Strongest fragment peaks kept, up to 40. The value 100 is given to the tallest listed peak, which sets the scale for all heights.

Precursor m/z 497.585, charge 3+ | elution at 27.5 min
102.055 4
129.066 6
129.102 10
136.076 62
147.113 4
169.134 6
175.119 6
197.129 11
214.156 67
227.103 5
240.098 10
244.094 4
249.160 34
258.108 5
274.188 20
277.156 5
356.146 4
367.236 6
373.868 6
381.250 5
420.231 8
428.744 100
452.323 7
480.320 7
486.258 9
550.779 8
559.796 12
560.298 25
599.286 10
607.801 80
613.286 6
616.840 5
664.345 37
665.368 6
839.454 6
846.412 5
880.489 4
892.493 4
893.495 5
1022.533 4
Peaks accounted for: 428.744 [y6^2]; 607.801 [y9^2]; 136.076 [Y immonium]; 664.345 [y10^2]; 249.160 [a2]; 599.286 [y9-NH3^2]; 486.258 [y7^2]; 550.779 [y8^2]; 420.231 [y6-NH3^2]; 839.454 [y6-NH3]; 175.119 [y1]; 277.156 [b2]; 102.055 [E immonium]; 244.094 [int(NE)]
Call: YLNEDPWERLR - 0.99
Calculated mass: 1489.7314 Da; Bond coverage: 6 of 10; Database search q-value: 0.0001; Species: Methanococcus maripaludis; Order not fixed by the main ion series: P6-L10

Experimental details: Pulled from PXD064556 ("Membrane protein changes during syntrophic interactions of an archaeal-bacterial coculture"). Organisms in this study: Nitratidesulfovibrio vulgaris str. Hildenborough and Methanococcus maripaludis S2. Conditions of this sample: treatment: monoculture; material: whole cells; medium: CCMA medium, anaerobic, 37 °C; time: stationary phase. Digested with trypsin. Instrument used: Orbitrap Exploris 480. Fragmentation used: HCD.